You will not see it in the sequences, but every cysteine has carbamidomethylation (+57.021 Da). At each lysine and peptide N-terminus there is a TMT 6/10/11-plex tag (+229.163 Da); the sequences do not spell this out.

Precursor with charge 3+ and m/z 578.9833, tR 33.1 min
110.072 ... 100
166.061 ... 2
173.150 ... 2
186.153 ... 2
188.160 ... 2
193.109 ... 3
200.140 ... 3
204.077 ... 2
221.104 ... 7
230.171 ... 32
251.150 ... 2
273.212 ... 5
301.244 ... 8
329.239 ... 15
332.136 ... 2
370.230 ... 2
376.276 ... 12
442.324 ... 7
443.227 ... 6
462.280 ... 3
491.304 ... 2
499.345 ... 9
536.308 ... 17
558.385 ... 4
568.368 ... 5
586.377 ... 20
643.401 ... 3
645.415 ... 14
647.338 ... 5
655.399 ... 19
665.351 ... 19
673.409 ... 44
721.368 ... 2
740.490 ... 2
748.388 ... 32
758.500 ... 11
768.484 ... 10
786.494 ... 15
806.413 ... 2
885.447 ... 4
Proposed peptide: VLGSSIHM[Oxidation]ECK
Reliability: 0.99
Modified residues: oxidation on M8
Backbone bonds with an ion: 10 of 10
From protein: Titin (Ttn, A2ASS6)
Order not shown by the fragments: none
Peaks accounted for:
376.276 → y1
536.308 → y2
665.351 → y3
329.239 → b1
442.324 → b2
499.345 → b3
586.377 → b4
673.409 → b5
786.494 → b6
462.280 → b7^2+
647.338 → y3-H2O
748.388 → y4-CH4SO
885.447 → y5-CH4SO
568.368 → b4-H2O
655.399 → b5-H2O
768.484 → b6-H2O
301.244 → a1
558.385 → a4
645.415 → a5
758.500 → a6
251.150 → internal IH
110.072 → H immonium
230.171 → intact tag

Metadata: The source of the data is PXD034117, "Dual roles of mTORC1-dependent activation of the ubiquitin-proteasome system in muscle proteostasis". organism=Mus musculus. Sample details: material: skeletal muscle. Proteins were subjected to digestion with trypsin. Acquisition was done on Q Exactive HF.